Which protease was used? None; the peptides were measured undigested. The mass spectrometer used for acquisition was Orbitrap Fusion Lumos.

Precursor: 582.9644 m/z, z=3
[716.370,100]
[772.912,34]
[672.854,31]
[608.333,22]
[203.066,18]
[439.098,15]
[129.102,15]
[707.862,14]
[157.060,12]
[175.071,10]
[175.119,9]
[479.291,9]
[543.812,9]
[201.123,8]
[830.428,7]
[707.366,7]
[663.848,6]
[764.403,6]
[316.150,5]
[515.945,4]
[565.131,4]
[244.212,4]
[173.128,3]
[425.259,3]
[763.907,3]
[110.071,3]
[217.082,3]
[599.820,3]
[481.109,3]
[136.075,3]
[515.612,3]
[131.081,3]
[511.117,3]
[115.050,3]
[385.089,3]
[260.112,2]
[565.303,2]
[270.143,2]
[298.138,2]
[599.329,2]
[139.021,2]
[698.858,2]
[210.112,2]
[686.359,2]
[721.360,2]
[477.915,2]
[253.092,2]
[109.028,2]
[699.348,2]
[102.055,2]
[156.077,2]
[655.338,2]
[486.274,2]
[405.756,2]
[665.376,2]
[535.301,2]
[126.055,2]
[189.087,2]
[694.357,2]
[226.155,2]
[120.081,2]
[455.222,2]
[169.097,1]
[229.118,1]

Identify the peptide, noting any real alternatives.
SDLSEEEFKTRHLR (0.99)

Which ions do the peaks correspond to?
imm. E at 102.055, imm. H at 110.071, imm. F at 120.081, internal LS-CO at 173.128, a2 at 175.071, y1 at 175.119, internal SE-CO at 189.087, internal LS at 201.123, b2 at 203.066, internal SE at 217.082, internal DL at 229.118, b3-H2O at 298.138, b3 at 316.150, y6 2+ at 405.756, y3 at 425.259, y11 3+ at 477.915, y7 2+ at 479.291, y12 3+ at 515.612, y12 3+ isotope at 515.945, y8-NH3 2+ at 535.301, y8 2+ at 543.812, y9-H2O 2+ at 599.329, y9-NH3 2+ at 599.820, y9 2+ at 608.333, y10-H2O 2+ at 663.848, y10 2+ at 672.854, y11-H2O 2+ at 707.366, y11-NH3 2+ at 707.862, y11 2+ at 716.370, y12-H2O 2+ at 763.907, y12-NH3 2+ at 764.403, y12 2+ at 772.912, y13 2+ at 830.428